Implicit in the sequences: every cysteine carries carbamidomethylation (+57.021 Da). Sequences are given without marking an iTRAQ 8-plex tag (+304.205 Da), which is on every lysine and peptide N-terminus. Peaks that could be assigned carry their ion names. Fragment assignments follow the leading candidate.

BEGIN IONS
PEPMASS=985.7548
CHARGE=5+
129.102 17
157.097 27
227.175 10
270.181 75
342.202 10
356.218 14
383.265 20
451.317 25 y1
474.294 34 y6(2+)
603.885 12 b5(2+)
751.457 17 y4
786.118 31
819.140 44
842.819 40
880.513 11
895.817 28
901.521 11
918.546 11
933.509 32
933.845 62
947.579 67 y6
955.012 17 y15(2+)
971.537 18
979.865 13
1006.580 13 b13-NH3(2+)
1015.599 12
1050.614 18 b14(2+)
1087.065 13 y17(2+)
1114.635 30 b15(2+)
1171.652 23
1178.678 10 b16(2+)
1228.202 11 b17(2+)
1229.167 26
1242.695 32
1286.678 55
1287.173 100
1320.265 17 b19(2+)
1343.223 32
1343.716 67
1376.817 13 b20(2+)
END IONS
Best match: EVLKQPQNSPLSVAQQVALIYTGIN(deam)GYLDDLPVSNVK [0.70]; alternatively EVLKQPQNSPLSVAQQVALIYTGINGYLDDLPVSNVK at M+1 [0.10]
A deamidated peptide is hard to tell from a heavier isotope of the unmodified one.
Measured neutral mass: 4923.738 Da

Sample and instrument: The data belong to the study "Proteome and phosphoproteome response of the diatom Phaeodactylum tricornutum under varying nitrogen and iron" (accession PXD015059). This one is from Phaeodactylum tricornutum. Experimental condition: material: cells. The protease here was trypsin. Instrument = LTQ Orbitrap Velos.